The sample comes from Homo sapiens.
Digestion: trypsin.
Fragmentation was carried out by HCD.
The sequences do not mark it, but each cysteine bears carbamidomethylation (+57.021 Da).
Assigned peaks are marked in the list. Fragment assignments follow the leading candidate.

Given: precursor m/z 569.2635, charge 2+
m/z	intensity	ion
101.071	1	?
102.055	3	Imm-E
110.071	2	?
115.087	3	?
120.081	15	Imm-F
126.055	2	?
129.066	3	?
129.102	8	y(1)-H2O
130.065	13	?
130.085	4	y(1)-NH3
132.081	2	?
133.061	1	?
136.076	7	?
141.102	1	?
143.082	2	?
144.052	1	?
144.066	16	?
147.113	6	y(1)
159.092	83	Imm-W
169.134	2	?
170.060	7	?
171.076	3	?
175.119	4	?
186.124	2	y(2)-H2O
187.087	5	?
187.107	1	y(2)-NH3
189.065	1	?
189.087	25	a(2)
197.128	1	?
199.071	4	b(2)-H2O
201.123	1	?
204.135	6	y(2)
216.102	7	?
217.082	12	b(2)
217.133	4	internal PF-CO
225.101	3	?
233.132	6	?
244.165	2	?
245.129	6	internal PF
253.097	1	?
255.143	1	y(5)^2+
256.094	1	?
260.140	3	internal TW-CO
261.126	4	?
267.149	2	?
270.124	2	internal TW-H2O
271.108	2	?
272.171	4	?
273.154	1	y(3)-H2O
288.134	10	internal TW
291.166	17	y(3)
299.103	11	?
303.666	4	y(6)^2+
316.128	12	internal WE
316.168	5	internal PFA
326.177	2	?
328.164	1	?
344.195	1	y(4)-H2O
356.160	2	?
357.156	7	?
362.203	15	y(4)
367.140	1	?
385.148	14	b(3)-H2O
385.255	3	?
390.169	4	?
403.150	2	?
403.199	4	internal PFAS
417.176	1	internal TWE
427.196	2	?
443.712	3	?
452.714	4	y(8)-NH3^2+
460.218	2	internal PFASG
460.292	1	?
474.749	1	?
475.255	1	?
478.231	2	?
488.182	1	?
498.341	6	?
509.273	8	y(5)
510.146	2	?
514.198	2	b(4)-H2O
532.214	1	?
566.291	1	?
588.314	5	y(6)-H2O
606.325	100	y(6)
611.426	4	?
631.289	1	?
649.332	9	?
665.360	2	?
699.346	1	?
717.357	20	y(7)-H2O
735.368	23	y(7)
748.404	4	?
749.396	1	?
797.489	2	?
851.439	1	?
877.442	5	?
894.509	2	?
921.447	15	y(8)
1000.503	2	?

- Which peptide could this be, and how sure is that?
  1) DTWEPFASGK: 99%

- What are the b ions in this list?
  b2.